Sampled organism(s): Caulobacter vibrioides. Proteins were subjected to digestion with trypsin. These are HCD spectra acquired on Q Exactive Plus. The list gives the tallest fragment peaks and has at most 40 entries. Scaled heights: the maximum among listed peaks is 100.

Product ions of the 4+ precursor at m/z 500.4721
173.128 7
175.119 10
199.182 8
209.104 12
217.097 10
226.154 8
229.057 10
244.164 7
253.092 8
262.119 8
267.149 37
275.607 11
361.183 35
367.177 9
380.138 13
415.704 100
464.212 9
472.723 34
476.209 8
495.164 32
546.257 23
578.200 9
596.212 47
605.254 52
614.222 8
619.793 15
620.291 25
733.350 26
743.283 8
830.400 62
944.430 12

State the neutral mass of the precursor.
Applying (m/z − 1.00728) × 4 yields 1997.859 Da.

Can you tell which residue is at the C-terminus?
Arginine, R.

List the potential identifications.
EMHDTFFFNPKEDGER - high

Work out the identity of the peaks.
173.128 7 ?
175.119 10 y(1)
199.182 8 ?
209.104 12 ?
217.097 10 ?
226.154 8 PK internal
229.057 10 ?
244.164 7 ?
253.092 8 HD internal
262.119 8 FN internal
267.149 37 ?
275.607 11 ?
361.183 35 y(3)
367.177 9 y(6)^2
380.138 13 b(3)-H2O
415.704 100 y(7)^2
464.212 9 y(8)-NH3^2
472.723 34 y(8)^2
476.209 8 y(4)
495.164 32 b(4)-H2O
546.257 23 y(9)^2
578.200 9 ?
596.212 47 b(5)-H2O
605.254 52 y(5)
614.222 8 b(5)
619.793 15 y(10)^2
620.291 25 ?
733.350 26 y(6)
743.283 8 b(6)-H2O
830.400 62 y(7)
944.430 12 ?

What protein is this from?
Phenylalanine--tRNA ligase alpha subunit (pheS, B8H307), residues 153 to 168.

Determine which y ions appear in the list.
y1, y3, y4, y5, y6, y7, y8, y9 and y10.